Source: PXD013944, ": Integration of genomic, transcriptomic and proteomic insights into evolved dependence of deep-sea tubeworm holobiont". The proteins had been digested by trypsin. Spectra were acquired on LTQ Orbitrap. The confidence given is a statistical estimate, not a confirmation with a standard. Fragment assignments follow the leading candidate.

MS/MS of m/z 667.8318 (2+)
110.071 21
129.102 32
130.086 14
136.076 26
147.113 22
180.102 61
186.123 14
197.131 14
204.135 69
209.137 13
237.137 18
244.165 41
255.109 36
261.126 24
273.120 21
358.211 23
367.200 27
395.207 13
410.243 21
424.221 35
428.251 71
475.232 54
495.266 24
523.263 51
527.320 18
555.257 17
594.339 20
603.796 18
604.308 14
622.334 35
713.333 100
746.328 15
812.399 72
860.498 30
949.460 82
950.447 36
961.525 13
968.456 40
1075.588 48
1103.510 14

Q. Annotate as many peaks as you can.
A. 110.071 -> immonium H, 129.102 -> y1-H2O, 130.086 -> y1-NH3, 136.076 -> immonium Y, 147.113 -> y1, 186.123 -> y2-H2O, 204.135 -> y2, 237.137 -> int(HV), 255.109 -> b4-H2O, 273.120 -> b4, 367.200 -> y3, 395.207 -> int(SGIH), 424.221 -> y4, 475.232 -> y9++, 495.266 -> a6, 523.263 -> b6, 555.257 -> y5, 594.339 -> a7, 603.796 -> y12++, 622.334 -> b7, 713.333 -> y7, 812.399 -> y8, 949.460 -> y9, 950.447 -> b11-H2O, 968.456 -> b11

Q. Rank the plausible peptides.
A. GASGIHVGTMGYGK (confidence 99%)

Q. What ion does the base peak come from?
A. The peak at m/z 713.333 belongs to y7, i.e. the last 7 residues (GTMGYGK), charge 1+.